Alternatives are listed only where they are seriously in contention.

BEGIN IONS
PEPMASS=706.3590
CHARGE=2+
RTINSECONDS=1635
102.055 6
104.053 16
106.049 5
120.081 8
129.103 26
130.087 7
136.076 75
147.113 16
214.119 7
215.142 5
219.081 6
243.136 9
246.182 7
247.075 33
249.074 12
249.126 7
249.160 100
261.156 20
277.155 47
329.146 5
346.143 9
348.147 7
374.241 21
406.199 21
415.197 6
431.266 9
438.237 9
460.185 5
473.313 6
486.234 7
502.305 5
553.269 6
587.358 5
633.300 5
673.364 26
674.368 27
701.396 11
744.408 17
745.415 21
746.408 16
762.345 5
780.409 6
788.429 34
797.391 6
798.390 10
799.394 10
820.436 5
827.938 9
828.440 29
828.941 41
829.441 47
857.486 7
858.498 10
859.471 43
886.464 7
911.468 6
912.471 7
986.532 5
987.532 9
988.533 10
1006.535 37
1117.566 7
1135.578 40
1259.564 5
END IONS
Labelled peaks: y1 147.113, y2 261.156, y3 374.241, y4 473.313, y5 587.358, y6 701.396, y7 788.429, y8 859.471, y9 1006.535, y10 1135.578, b2 277.155, b3 406.199, b4 553.269, y1-H2O 129.103, y1-NH3 130.087, y9-H2O 988.533, y10-H2O 1117.566, a2 249.160, internal NV 214.119, internal LE-CO 215.142, internal LE 243.136, internal SNNV 415.197, immonium E 102.055, immonium F 120.081, immonium Y 136.076
Call: YLEFASNNVINK
Probability correct: 0.90
Alternatives: -
Mods: none; Formula: C64H98N16O20; Monoisotopic mass: 1410.7143 Da; Intensity explained: 54%; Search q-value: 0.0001; Protein: Flavodoxin:Beta-lactamase-like (MMP1162, Q6LY31); Protein's organism: Methanococcus maripaludis; Precursor neutral mass: 1410.703 Da; Order not shown by the fragments: Y1-L2
Likely interfering peptide: MDVNPPDKMVELAGNAGQVK (3+), giving y2 246.182, b2 247.075, b3 346.143, y4 431.266, b4 460.185, y7 673.364, y9 857.486, y10 986.532

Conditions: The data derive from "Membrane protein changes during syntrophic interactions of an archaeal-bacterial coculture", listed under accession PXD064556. The study's record names Nitratidesulfovibrio vulgaris str. Hildenborough and Methanococcus maripaludis S2. Sample details: treatment: monoculture; material: whole cells; medium: CCMA medium, anaerobic, 37 °C; time: stationary phase. Digestion of the proteins employed trypsin. Instrument: Orbitrap Exploris 480, HCD.